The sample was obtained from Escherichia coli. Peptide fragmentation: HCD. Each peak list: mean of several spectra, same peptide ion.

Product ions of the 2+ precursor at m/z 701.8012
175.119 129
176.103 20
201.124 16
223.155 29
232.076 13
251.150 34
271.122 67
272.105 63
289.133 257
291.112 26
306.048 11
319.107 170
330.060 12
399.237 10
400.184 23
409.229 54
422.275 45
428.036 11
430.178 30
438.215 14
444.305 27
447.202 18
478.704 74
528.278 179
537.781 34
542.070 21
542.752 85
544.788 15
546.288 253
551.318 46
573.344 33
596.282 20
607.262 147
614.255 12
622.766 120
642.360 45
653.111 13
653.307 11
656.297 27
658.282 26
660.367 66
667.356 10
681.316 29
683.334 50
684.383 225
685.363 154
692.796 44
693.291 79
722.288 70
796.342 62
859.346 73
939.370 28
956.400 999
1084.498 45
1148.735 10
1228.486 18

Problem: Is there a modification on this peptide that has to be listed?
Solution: Yes. To report: carbamidomethylation on C3 and carbamidomethylation on C8.

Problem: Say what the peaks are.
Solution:
175.12 y1
607.26 y5
722.29 y6
859.35 y7
430.18 y7++
1084.50 y9
542.75 y9++
622.77 y10++
658.28 y11++
319.11 b3
447.20 b4
681.32 b6
796.34 b7
1228.49 b11
614.26 y10-NH3++
291.11 a3
692.80 p-H2O++
693.29 p-NH3++
232.08 AC(cam) internal
289.13 C(cam)K internal

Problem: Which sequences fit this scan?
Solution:
* SAC(cam)KPHDC(cam)GSQR (prob. 99%)

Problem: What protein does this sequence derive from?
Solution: Inhibitor of vertebrate lysozyme (ivy, P0AD59), residues 83 to 94.

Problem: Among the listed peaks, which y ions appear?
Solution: y1, y5, y6, y7, y9, y10 and y11.

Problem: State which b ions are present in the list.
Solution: b3, b4, b6, b7 and b11.